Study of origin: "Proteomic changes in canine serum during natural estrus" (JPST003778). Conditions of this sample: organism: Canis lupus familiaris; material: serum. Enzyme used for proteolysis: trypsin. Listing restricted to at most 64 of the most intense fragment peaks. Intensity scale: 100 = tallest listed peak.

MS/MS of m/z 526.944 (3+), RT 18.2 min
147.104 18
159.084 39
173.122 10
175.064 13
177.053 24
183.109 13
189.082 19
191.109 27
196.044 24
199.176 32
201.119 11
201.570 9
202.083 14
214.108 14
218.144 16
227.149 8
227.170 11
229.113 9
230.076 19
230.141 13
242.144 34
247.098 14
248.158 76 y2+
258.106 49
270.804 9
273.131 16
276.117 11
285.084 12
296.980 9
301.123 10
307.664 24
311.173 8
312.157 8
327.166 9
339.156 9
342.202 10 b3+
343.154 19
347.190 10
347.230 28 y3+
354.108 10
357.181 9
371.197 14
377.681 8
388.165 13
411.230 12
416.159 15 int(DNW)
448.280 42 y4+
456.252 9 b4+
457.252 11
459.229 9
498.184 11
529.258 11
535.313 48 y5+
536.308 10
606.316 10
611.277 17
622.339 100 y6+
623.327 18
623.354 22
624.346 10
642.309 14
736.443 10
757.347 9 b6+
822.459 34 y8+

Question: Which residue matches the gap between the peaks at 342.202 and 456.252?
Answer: Difference 114.050, in line with asparagine (N) (residue mass 114.043).

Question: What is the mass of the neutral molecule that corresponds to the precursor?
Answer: Using (m/z − 1.00728) × 3, the mass is 1577.810 Da.

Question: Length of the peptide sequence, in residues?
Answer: The peptide is 14 residues long.

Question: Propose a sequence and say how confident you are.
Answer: LLDNWDSLSSTVTK - secure

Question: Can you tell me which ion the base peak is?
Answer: The peak at m/z 622.339 belongs to y6+, i.e. the last 6 residues (SSTVTK), charge 1+.

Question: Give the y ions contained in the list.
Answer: y2, y3, y4, y5, y6 and y8.